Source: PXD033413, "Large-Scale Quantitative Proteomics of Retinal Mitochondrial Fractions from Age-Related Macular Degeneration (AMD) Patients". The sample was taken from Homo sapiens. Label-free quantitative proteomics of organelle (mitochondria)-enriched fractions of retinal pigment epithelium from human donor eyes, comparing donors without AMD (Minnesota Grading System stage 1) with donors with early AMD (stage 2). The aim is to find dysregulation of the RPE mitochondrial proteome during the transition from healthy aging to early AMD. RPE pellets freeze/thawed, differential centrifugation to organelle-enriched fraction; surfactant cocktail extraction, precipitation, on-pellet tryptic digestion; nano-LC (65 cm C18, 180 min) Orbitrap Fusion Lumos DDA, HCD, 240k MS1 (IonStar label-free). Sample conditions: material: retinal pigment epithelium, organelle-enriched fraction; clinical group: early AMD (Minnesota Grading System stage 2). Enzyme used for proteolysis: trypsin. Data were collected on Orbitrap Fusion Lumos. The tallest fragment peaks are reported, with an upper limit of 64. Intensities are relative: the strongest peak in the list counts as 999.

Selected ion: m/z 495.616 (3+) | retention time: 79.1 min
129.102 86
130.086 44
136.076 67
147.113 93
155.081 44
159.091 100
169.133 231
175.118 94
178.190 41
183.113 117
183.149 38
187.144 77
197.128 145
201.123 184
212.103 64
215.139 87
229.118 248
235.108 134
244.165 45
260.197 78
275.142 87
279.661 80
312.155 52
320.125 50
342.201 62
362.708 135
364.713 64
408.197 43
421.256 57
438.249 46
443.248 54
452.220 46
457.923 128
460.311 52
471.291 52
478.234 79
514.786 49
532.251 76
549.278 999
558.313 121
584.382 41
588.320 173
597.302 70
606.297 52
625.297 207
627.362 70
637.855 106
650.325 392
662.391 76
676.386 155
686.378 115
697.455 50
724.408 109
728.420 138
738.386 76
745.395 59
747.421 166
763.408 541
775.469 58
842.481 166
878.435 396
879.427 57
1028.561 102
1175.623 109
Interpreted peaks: y(1)-H2O = 129.102 | y(1)-NH3 = 130.086 | y(1) = 147.113 | Imm-W = 159.091 | a(2) = 183.149 | y(2) = 260.197 | y(11)^3 = 457.923 | y(4) = 471.291 | y(8)^2 = 514.786 | y(9)^2 = 588.320 | y(10)^2 = 637.855 | y(11)^2 = 686.378 | y(7) = 842.481 | y(8) = 1028.561 | y(9) = 1175.623
Assignment: IPVFWSQRPNLK - 0.99
Theoretical neutral mass: 1483.8300 Da
Intensity explained: 18%
Cleavages seen: 8 of 11
Precursor neutral mass: 1483.826 Da